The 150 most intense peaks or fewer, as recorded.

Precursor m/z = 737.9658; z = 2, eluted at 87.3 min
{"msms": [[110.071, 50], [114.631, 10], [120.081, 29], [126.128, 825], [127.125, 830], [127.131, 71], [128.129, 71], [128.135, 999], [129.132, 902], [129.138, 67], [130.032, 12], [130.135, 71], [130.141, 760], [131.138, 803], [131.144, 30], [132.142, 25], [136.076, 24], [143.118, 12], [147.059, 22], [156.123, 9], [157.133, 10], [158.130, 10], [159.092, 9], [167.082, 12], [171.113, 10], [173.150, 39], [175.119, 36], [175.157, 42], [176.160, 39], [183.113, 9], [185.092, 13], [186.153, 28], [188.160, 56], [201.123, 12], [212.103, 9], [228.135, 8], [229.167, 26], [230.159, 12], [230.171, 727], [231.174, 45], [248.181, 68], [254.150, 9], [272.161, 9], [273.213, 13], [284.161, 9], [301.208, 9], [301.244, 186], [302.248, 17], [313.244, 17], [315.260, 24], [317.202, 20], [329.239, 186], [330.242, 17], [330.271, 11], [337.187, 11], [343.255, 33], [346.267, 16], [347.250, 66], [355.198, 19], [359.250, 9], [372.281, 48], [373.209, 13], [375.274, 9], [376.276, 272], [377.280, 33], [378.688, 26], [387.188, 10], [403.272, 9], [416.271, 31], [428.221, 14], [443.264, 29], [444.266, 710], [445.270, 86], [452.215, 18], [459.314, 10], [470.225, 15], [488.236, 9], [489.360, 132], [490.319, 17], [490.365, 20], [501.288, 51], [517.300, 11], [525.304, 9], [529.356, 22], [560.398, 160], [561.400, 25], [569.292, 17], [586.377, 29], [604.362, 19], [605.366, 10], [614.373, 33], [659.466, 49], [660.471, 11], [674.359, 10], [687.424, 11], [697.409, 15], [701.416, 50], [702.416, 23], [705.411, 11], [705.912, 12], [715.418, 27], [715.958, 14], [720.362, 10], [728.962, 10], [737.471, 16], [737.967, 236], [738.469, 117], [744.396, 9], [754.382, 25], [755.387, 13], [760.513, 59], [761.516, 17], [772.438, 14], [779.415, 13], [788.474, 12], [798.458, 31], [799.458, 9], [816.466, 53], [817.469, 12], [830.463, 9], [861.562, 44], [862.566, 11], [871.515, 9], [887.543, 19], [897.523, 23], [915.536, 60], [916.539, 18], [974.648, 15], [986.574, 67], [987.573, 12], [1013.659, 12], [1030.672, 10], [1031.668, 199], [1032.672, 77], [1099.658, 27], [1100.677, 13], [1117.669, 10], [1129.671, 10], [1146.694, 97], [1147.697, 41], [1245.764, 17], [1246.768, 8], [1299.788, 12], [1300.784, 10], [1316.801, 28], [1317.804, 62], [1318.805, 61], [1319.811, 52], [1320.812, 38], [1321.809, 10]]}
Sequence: (+229.16)-VN(+0.98)GLTTVALK(+229.16)
Probability: 0.99
Alternative assignments: none
Elemental formula: C61[13C]8H121N13[15N]2O19; Monoisotopic mass: 1473.9172 Da; Mass error: -0.1 ppm; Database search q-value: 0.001; Precursor neutral mass: 1473.917 Da
Assigned peaks: reporter ion = 126.128, reporter ion = 127.125, reporter ion = 127.131, reporter ion = 128.129, reporter ion = 128.135, reporter ion = 129.132, reporter ion = 129.138, reporter ion = 130.135, reporter ion = 130.141, reporter ion = 131.138, reporter ion = 131.144, reporter ion M+1 = 132.142, internal-GL-CO = 143.118, internal-GL = 171.113, internal-TV-H2O = 183.113, internal-TV = 201.123, whole tag = 230.171, whole tag M+1 = 231.174, internal-GLT-H2O = 254.150, internal-GLT = 272.161, a1 = 301.244, a1 M+1 = 302.248, b1 = 329.239, b1 M+1 = 330.242, y1-NH3 = 359.250, internal-GLTT = 373.209, y1 = 376.276, y1 M+1 = 377.280, internal-N(+0.98)GLT = 387.188, a2 = 416.271, b2 = 444.266, b2 M+1 = 445.270, y2 = 489.360, y2 M+1 = 490.365, b3 = 501.288, y3 = 560.398, y3 M+1 = 561.400, a4 = 586.377, b4 = 614.373, y4 = 659.466, y4 M+1 = 660.471, a5 = 687.424, b5-H2O = 697.409, b5 = 715.418, precursor-H2O^2 = 728.962, precursor^2 = 737.967, precursor^2 M+1 = 738.469, y5 = 760.513, y5 M+1 = 761.516, a6 = 788.474, b6-H2O = 798.458, b6-H2O M+1 = 799.458, b6 = 816.466, b6 M+1 = 817.469, y6 = 861.562, y6 M+1 = 862.566, a7 = 887.543, b7-H2O = 897.523, b7 = 915.536, b7 M+1 = 916.539, y7 = 974.648, b8 = 986.574, b8 M+1 = 987.573, y8-H2O = 1013.659, y8 = 1031.668, y8 M+1 = 1032.672, b9 = 1099.658, y9-NH3 = 1129.671, y9 = 1146.694, y9 M+1 = 1147.697

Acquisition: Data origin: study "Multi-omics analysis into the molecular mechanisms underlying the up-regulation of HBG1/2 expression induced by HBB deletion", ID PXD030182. The sample analysed here came from Homo sapiens. The study asks how homozygous knockout of HBB in the human erythroid progenitor cell line HUDEP2 leads to up-regulation of HBG1/2 (fetal globin). Wild-type and HBB-knockout cells (three biological replicates each) were compared by ATAC-seq, RNA-seq, TMT-labelled proteomics and TiO2-enriched phosphoproteomics. Experimental condition: strain: HUDEP2; material: cells; mixed conditions: wild type and HBB knockout. The proteins underwent trypsin digestion. Data were collected with HCD fragmentation on LTQ Orbitrap.